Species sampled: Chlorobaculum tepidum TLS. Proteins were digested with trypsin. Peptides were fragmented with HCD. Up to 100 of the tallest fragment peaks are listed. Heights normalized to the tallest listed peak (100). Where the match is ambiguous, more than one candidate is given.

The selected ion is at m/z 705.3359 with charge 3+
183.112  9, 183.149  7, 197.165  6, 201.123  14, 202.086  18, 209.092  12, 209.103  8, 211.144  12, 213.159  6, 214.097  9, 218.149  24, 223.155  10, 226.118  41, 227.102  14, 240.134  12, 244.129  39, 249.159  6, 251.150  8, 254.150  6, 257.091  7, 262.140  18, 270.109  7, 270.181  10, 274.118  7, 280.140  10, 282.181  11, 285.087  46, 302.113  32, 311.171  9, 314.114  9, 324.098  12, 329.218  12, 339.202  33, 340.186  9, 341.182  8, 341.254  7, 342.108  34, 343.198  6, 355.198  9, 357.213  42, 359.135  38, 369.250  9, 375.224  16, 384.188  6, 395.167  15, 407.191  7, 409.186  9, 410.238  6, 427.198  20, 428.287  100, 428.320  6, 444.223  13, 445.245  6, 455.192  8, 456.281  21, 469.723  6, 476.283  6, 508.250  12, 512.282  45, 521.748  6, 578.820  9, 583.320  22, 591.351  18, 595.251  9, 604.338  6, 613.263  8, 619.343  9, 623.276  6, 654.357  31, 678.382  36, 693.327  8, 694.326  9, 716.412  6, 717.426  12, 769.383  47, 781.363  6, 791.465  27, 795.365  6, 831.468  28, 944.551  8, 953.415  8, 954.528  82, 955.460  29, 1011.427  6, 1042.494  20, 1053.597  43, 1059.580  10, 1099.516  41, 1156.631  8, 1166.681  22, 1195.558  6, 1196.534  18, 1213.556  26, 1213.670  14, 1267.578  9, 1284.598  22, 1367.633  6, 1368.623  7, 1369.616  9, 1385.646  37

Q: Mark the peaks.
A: 244.129 y(2)-H2O+; 262.140 y(2)+; 274.118 a(2)+; 280.140 internal AAH; 302.113 b(2)+; 357.213 y(3)-H2O+; 359.135 b(3)+; 375.224 y(3)+; 395.167 internal DAAH; 469.723 y(8)-NH3++; 512.282 y(4)+; 521.748 y(9)++; 583.320 y(5)+; 654.357 y(6)+; 693.327 y(13)++; 769.383 y(7)+; 955.460 y(8)+; 1042.494 y(9)+; 1099.516 y(10)+; 1195.558 y(11)-H2O+; 1196.534 y(11)-NH3+; 1213.556 y(11)+; 1267.578 y(12)-NH3+; 1284.598 y(12)+; 1367.633 y(13)-H2O+; 1368.623 y(13)-NH3+; 1369.616 y(13)-NH3+ isotope; 1385.646 y(13)+

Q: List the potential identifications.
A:
* WDGIGTVTANGSWDAAHIDK, 99%